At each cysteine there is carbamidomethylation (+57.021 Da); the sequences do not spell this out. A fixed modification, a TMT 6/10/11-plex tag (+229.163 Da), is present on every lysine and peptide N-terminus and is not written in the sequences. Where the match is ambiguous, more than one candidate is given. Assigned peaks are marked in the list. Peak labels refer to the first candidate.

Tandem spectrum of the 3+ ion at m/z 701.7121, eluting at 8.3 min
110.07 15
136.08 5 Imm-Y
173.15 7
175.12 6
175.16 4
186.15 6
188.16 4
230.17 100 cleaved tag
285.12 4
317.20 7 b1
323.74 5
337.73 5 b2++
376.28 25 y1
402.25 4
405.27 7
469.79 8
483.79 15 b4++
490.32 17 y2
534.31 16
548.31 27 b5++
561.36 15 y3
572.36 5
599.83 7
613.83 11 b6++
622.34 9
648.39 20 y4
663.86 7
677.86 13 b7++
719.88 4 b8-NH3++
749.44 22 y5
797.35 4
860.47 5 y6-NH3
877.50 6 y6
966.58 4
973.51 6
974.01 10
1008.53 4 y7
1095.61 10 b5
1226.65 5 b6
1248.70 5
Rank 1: SKYEEMQTSANK
Assignment confidence: 0.99
Modifications: only the fixed ones; Formula: C82[13C]12H154N19[15N]3O29S; Theoretical neutral mass: 2102.1286 Da; Precursor error: -6.7 ppm; Bond coverage: 10 of 11; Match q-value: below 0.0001; Precursor neutral mass: 2102.114 Da

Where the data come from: Sampled organism(s): Danio rerio. The sample: material: testis; time: 21 days exposure. Enzyme used for proteolysis: trypsin. Acquired on Q Exactive.